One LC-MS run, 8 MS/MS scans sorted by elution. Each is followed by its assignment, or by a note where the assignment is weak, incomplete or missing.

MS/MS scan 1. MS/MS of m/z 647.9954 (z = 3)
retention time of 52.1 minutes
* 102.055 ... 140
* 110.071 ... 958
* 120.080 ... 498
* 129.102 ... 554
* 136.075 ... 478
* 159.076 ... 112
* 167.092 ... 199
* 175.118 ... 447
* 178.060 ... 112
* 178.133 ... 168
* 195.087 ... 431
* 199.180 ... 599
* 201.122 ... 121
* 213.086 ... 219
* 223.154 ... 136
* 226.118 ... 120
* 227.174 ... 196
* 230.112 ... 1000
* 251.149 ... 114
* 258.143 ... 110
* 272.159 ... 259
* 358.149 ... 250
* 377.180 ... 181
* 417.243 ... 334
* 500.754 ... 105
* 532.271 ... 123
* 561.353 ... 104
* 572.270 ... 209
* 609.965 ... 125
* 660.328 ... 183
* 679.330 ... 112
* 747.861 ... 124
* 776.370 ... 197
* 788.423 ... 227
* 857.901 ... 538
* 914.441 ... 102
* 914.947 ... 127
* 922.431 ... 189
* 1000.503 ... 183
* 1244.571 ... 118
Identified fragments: 175.118 is y1, 417.243 is y3, 532.271 is y4, 660.328 is y5, 788.423 is y6, 1000.503 is y8, 500.754 is y8++, 1244.571 is y10, 679.330 is y11++, 747.861 is y12++, 776.370 is y13++, 857.901 is y14++, 572.270 is y14+++, 914.441 is y15++, 609.965 is y15+++, 227.174 is b2, 199.180 is a2, 167.092 is int(GH-CO), 195.087 is int(GH), 213.086 is int(PD), 223.154 is int(HL-CO), 251.149 is int(HL), 358.149 is int(YGH), 102.055 is E immonium, 110.071 is H immonium, 136.075 is Y immonium, 914.947 is y15++ 13C
Call: ILYGHLDEPDKQDIER picked at isotope +1
Estimated confidence: 0.99
Calculated mass: 1939.9640 Da | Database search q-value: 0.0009 | Protein: Aconitate hydratase, mitochondrial (bma-aco-2.5, A0A0J9Y9D6) | Measured neutral mass: 1940.964 Da (M+1 peak)

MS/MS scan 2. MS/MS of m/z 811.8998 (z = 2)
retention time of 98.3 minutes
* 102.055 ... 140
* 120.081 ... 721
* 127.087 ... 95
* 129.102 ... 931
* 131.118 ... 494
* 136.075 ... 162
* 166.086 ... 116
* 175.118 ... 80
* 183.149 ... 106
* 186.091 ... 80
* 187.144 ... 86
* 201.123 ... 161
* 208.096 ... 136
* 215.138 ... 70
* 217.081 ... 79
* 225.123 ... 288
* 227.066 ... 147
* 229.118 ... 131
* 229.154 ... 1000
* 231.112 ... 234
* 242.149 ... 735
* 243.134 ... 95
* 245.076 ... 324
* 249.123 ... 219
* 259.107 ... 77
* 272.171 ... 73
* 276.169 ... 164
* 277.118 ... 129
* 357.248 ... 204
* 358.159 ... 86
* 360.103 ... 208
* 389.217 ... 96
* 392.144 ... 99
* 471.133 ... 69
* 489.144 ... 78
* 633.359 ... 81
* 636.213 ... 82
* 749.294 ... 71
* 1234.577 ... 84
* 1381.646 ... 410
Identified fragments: 229.154 is y2, 357.248 is y3, 633.359 is y5, 1234.577 is y10, 1381.646 is y11, 242.149 is b2, 389.217 is b3, 225.123 is b2-NH3, 201.123 is int(DI-CO), 215.138 is int(IE-CO), 217.081 is int(ED-CO), 227.066 is int(ED-H2O), 229.118 is int(DI), 243.134 is int(IE), 245.076 is int(ED), 249.123 is int(FE-CO), 259.107 is int(FE-H2O), 276.169 is int(FK), 277.118 is int(FE), 358.159 is int(EDI), 360.103 is int(DED), 392.144 is int(FED), 489.144 is int(EDED), 102.055 is E immonium, 120.081 is F immonium
Call: IQFEDEDIEFKPL
Estimated confidence: 0.85
Other candidates: other [0.15]
Calculated mass: 1621.7876 Da | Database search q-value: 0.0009 | Protein: BMA-UNC-112 (bma-unc-112, A0A0K0J7L2) | Measured neutral mass: 1621.785 Da

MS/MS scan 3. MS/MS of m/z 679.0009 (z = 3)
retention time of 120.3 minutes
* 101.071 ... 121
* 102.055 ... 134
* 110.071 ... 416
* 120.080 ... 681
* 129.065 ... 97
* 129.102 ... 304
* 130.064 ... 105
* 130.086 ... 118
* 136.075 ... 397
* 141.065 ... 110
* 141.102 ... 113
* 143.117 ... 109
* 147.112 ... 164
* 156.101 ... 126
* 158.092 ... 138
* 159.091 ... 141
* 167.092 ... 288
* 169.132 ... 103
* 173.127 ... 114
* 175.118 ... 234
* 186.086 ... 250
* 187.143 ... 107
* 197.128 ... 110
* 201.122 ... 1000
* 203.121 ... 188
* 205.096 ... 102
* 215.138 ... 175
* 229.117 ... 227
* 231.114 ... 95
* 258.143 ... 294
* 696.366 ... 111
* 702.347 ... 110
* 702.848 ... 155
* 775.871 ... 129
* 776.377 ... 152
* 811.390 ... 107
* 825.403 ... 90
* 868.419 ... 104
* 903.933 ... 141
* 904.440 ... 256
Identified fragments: 175.118 is y1, 696.366 is y6, 825.403 is y7, 702.347 is y12++, 775.871 is y13++, 811.390 is y14++, 868.419 is y15++, 903.933 is y16++, 229.117 is b2, 158.092 is y1-NH3, 201.122 is a2, 186.086 is int(AN), 205.096 is int(FG), 258.143 is int(GIS), 102.055 is E immonium, 110.071 is H immonium, 120.080 is F immonium, 136.075 is Y immonium, 702.848 is y12++ 13C, 776.377 is y13++ 13C, 904.440 is y16++ 13C
Call: DIANAFGVLDH(+57.02)ETGISYR
Estimated confidence: 0.35
Other candidates: other [0.65]
Measured neutral mass: 2033.981 Da

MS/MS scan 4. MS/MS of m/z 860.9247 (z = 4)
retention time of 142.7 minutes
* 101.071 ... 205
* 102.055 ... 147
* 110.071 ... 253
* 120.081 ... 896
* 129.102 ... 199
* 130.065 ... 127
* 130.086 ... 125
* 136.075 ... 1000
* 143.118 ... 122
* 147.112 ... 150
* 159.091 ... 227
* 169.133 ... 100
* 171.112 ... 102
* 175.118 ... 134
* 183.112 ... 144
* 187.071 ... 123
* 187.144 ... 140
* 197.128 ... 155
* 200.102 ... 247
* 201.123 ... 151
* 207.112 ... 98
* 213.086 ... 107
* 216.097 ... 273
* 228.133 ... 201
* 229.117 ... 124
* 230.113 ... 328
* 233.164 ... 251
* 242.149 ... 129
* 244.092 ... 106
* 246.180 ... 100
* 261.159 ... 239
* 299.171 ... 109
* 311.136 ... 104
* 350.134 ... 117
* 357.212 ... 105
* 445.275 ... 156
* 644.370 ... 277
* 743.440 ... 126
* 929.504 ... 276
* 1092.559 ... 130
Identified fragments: 147.112 is y1, 246.180 is y2, 445.275 is y4, 644.370 is y6, 743.440 is y7, 929.504 is y9, 1092.559 is y10, 261.159 is b2, 129.102 is y1-H2O, 130.086 is y1-NH3, 357.212 is y3-NH3, 233.164 is a2, 143.118 is int(GI-CO), 171.112 is int(GI), 183.112 is int(VT-H2O), 187.071 is int(GE), 200.102 is int(AQ), 201.123 is int(VT), 216.097 is int(TN), 228.133 is int(QV), 229.117 is int(DL), 242.149 is int(GIA), 244.092 is int(NE), 299.171 is int(VAQ), 311.136 is int(YF), 350.134 is int(AYD), 101.071 is Q immonium, 102.055 is E immonium, 120.081 is F immonium, 136.075 is Y immonium
Call: IFVGGIAYDVTNEDLSQYFSQYGEVAQAQVK picked at isotope +1
Estimated confidence: 0.90
Calculated mass: 3438.6620 Da | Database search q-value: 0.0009 | Protein: BMA-SQD-1 (bma-sqd-1, A0A0K0JQX1) | Measured neutral mass: 3439.670 Da (M+1 peak)

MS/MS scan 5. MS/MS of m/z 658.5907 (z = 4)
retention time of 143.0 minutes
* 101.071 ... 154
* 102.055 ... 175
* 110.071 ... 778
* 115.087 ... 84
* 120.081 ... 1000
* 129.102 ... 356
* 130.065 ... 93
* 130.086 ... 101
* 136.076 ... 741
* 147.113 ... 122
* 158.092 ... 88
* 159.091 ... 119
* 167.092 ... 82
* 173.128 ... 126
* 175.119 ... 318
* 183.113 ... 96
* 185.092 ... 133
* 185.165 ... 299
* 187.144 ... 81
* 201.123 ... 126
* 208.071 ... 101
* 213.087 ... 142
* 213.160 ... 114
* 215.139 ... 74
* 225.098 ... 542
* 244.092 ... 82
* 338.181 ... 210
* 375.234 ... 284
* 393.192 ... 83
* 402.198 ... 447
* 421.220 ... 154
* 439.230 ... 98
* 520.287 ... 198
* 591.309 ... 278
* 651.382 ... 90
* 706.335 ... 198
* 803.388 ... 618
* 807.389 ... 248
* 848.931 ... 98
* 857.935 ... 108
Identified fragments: 175.119 is y1, 375.234 is y3, 591.309 is y5, 706.335 is y6, 803.388 is y7, 402.198 is y7++, 225.098 is b2, 338.181 is b3, 439.230 is b4, 651.382 is b6, 857.935 is b15++, 158.092 is y1-NH3, 393.192 is y7-H2O++, 421.220 is b4-H2O, 520.287 is b5-H2O, 848.931 is b15-H2O++, 173.128 is int(TV-CO), 183.113 is int(TV-H2O), 185.092 is int(PD-CO), 185.165 is int(VL-CO), 187.144 is int(LT-CO), 201.123 is int(TV), 213.087 is int(PD), 213.160 is int(VL), 215.139 is int(LT), 244.092 is int(QD), 101.071 is Q immonium, 102.055 is E immonium, 110.071 is H immonium, 136.076 is Y immonium
Call: SHLTVLQDAYDKLETIPDTDSLR picked at isotope +1
Estimated confidence: 0.90
Calculated mass: 2629.3235 Da | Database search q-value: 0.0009 | Measured neutral mass: 2630.334 Da (M+1 peak)

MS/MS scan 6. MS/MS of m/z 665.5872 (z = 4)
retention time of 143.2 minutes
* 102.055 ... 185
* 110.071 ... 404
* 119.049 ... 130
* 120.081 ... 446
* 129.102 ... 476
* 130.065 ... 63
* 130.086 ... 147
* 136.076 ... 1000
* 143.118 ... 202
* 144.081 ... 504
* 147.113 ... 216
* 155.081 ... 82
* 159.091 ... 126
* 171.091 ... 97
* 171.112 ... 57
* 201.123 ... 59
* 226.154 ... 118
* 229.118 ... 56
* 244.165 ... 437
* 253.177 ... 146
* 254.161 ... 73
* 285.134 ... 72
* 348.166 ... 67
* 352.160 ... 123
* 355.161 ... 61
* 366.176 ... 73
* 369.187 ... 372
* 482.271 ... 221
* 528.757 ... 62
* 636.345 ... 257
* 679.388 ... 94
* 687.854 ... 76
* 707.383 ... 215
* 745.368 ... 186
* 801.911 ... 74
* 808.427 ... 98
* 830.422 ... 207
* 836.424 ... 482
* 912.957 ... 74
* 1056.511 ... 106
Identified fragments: 147.113 is y1, 244.165 is y2, 687.854 is y12++, 745.368 is y13++, 801.911 is y14++, 830.422 is y15++, 254.161 is b2, 369.187 is b3, 482.271 is b4, 636.345 is b6, 707.383 is b7, 836.424 is b8, 1056.511 is b10, 528.757 is b10++, 129.102 is y1-H2O, 130.086 is y1-NH3, 226.154 is y2-H2O, 352.160 is b3-NH3, 679.388 is a7, 808.427 is a8, 143.118 is int(GI-CO), 155.081 is int(PG), 171.112 is int(GI), 201.123 is int(DI-CO), 229.118 is int(DI), 285.134 is int(FH), 355.161 is int(PGAE), 366.176 is int(HLD), 102.055 is E immonium, 110.071 is H immonium, 120.081 is F immonium, 136.076 is Y immonium
Call: RPDIPGAEYGIDSDGFFHLDVLPK picked at isotope +1
Estimated confidence: 0.99
Calculated mass: 2657.3126 Da | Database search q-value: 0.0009 | Protein: Glutathione reductase (Bma-gsr-1, A0A0K0J7H1) | Measured neutral mass: 2658.320 Da (M+1 peak)

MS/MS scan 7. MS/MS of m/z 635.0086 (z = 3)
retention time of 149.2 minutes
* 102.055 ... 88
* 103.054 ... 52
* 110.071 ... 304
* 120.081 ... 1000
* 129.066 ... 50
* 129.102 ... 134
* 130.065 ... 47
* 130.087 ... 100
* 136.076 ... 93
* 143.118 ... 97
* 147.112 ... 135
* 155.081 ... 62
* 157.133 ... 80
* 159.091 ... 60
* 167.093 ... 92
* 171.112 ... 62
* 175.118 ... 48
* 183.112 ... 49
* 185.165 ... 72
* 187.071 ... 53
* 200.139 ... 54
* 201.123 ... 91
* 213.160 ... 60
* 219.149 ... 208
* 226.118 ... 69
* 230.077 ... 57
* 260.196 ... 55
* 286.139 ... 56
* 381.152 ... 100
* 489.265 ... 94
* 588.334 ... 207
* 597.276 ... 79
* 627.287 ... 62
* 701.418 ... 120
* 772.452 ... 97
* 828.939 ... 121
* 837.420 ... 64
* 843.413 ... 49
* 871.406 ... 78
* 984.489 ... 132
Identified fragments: 147.112 is y1, 260.196 is y2, 489.265 is y4, 588.334 is y5, 701.418 is y6, 772.452 is y7, 828.939 is y14++, 627.287 is b5, 871.406 is b7, 984.489 is b8, 129.102 is y1-H2O, 130.087 is y1-NH3, 219.149 is a2, 843.413 is a7, 143.118 is int(VA-CO), 171.112 is int(VA), 185.165 is int(IV-CO), 187.071 is int(AD), 213.160 is int(IV), 230.077 is int(DN), 286.139 is int(VAD), 381.152 is int(ADH(+57.02)), 110.071 is H immonium, 120.081 is F immonium
Call: FVADH(+57.02)PFLFAIVDNLK
Estimated confidence: 0.65
Other candidates: other [0.35]
Measured neutral mass: 1902.004 Da

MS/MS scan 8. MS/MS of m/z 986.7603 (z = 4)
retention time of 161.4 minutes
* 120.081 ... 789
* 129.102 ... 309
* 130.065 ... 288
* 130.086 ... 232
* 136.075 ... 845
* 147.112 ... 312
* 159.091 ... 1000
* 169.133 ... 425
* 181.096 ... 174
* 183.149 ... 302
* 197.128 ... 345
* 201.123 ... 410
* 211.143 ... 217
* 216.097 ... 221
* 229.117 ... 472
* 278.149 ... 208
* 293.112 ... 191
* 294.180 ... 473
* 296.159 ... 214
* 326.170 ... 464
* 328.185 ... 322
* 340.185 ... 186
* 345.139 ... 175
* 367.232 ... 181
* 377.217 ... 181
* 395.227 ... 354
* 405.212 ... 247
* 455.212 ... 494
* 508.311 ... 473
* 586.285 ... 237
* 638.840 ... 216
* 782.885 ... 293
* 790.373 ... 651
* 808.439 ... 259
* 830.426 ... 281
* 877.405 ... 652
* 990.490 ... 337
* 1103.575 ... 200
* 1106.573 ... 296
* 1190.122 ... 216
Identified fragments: 147.112 is y1, 294.180 is y2, 586.285 is y4, 790.373 is y6, 877.405 is y7, 990.490 is y8, 1103.575 is y9, 1190.122 is y21++, 830.426 is b7, 1106.573 is b9, 129.102 is y1-H2O, 130.086 is y1-NH3, 405.212 is y3-H2O, 169.133 is int(PV-CO), 183.149 is int(PI-CO), 197.128 is int(PV), 201.123 is int(TV), 211.143 is int(PI), 216.097 is int(SQ), 229.117 is int(DI), 278.149 is int(PPT-H2O), 293.112 is int(YE), 296.159 is int(PPT), 326.170 is int(PVE), 328.185 is int(DIV), 340.185 is int(PIE), 345.139 is int(SQE), 395.227 is int(PPTV), 455.212 is int(PIED), 508.311 is int(PPTVI), 120.081 is F immonium, 136.075 is Y immonium, 159.091 is W immonium
Call: YPIEDIVYLWANSPPTVIPVEVSQELLSGFYEFK picked at isotope +1
Estimated confidence: 0.90
Calculated mass: 3942.0019 Da | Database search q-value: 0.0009 | Protein: BMA-LGC-34, isoform a (Bma-lgc-34, A0A1P6C6I1) | Measured neutral mass: 3943.012 Da (M+1 peak)

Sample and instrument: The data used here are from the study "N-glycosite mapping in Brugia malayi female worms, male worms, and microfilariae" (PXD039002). The analysed material came from Brugia malayi. Experimental condition: material: microfilariae; time: microfilariae; treatment: PNGase F deglycosylation in 18O water; extract: total tryptic peptides (no enrichment). The digest was prepared with trypsin. These are HCD spectra acquired on Q Exactive.